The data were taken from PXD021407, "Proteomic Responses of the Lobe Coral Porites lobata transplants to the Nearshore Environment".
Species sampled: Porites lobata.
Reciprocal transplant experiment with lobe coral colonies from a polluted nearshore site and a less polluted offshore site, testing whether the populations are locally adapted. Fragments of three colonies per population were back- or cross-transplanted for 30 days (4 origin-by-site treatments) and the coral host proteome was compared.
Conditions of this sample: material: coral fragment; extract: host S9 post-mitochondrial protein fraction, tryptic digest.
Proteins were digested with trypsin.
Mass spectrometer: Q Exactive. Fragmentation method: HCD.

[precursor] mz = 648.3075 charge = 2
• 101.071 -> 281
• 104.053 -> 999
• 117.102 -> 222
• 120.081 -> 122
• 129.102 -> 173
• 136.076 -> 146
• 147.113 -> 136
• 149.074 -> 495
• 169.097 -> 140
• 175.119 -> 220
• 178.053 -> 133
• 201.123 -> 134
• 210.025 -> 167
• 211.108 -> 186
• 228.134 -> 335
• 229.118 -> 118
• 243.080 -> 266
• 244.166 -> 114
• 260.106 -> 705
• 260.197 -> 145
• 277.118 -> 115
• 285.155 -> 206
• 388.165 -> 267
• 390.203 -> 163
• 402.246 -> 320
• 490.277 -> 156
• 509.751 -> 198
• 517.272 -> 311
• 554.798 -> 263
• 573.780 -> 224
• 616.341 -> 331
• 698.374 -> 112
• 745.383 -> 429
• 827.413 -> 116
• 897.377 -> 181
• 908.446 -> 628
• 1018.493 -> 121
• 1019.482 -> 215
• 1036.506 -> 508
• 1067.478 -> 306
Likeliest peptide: MQQYEVDLNR 99%
Formula: C54H86N16O19S
Error: +2.2 ppm
Explained intensity: 67%
Backbone bonds with an ion: 7 of 9
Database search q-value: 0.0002
Protein's organism: Porites lobata
Order taken from the database: M1-Q2, L8-N9
Ions assigned: {"175.12": "y1", "402.25": "y3", "517.27": "y4", "616.34": "y5", "745.38": "y6", "908.45": "y7", "1036.51": "y8", "260.11": "b2", "388.17": "b3", "1018.49": "y8-H2O", "1019.48": "y8-NH3", "509.75": "y8-H2O^2", "573.78": "y9-H2O^2", "243.08": "b2-NH3", "201.12": "internal-EV-CO", "211.11": "internal-EV-H2O", "228.13": "internal-LN", "229.12": "internal-EV", "101.07": "Imm-Q", "104.05": "Imm-M", "136.08": "Imm-Y"}